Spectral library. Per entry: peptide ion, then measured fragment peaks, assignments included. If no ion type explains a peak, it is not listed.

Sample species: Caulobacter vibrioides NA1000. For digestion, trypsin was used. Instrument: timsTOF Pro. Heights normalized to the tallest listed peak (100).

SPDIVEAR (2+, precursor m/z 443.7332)
213.085: 8 internal PD / 246.155: 5 y2 / 282.107: 12 b3-H2O / 300.121: 17 b3 / 358.169: 7 y3-NH3 / 375.200: 20 y3 / 434.729: 3 precursor-H2O++ / 457.231: 3 internal DIVE /
474.266: 95 y4 / 494.254: 3 b5-H2O / 587.352: 45 y5 / 702.379: 100 y6 / 799.434: 19 y7
Probability: 0.99

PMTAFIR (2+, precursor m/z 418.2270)
229.098: 3 b2 / 304.130: 3 internal MTA / 320.157: 2 internal TAF / 435.270: 10 y3 / 506.307: 17 y4 / 607.355: 100 y5 / 720.390: 11 y6-H2O / 738.396: 68 y6
Probability: 0.95

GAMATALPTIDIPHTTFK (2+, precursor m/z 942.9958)
260.108: 5 b3 / 294.185: 4 y2 / 304.135: 13 internal MAT / 331.141: 7 b4 / 375.169: 4 internal AMAT / 414.179: 12 b5-H2O / 432.193: 5 b5 / 475.235: 10 a6 /
485.218: 36 b6-H2O / 496.283: 6 y4 / 503.227: 41 b6 / 540.303: 4 internal PTIDI / 588.319: 14 a7 / 598.301: 52 b7-H2O / 616.313: 42 b7 / 635.347: 3 y11++ /
683.369: 3 y12-NH3++ / 691.887: 14 y12++ / 730.387: 43 y6 / 787.396: 4 b16-H2O++ / 843.485: 5 y7 / 958.499: 21 y8 / 1269.680: 100 y11
Probability: 0.99